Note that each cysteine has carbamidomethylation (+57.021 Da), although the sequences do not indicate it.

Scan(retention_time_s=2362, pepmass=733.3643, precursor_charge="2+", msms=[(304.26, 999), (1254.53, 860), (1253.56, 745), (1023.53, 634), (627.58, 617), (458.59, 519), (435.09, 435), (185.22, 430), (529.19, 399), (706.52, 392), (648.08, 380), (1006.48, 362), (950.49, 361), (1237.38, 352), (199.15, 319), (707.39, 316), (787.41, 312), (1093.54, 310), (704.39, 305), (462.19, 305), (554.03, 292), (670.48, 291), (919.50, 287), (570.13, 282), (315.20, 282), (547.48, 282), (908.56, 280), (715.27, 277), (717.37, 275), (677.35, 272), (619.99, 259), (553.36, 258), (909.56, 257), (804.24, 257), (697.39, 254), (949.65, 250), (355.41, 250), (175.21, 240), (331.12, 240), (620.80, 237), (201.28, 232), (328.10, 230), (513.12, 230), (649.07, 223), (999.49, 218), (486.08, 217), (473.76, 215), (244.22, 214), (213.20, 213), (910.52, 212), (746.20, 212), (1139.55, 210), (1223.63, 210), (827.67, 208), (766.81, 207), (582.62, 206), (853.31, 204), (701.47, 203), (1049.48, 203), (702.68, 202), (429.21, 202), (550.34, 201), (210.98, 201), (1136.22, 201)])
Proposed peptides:
* LVDDDFLTKDER: 0.99
Modifications: none | Formula: C63H100N16O24 | Intensity explained: 28% | Bond coverage: 8 of 11 | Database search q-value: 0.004 | Neutral mass: 1464.714 Da
Interpreted peaks:
mz,ion
175.21,y1
185.22,a2
213.20,b2
304.26,y2
328.10,b3
547.48,y4
570.13,y9 2+
627.58,y10 2+
648.08,y5
908.56,y7
919.50,b8
1023.53,y8
1253.56,y10

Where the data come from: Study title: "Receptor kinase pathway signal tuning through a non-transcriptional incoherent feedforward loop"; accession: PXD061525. Sample species: Arabidopsis thaliana. The study asks how CLE45 peptide signalling through the receptor kinase BAM3 regulates its downstream effector MAKR5 in Arabidopsis vascular development. MAKR5-GFP was immunoprecipitated from wild-type or bam3-2 backgrounds after mock or CLE45 treatment in three experiments (roots, seedlings, VISUAL-assay cotyledons). Interactors and MAKR5 phosphorylation were analysed by LC-MS/MS. Experimental condition: treatment: CLE45 peptide; material: roots; dose: 20 nM; time: 3 h treatment; extract: anti-GFP immunoprecipitate, gel lane 15-250 kDa. Proteolysis was carried out with trypsin. The data come from Orbitrap Fusion. Fragment m/z values are accurate only to about 0.5.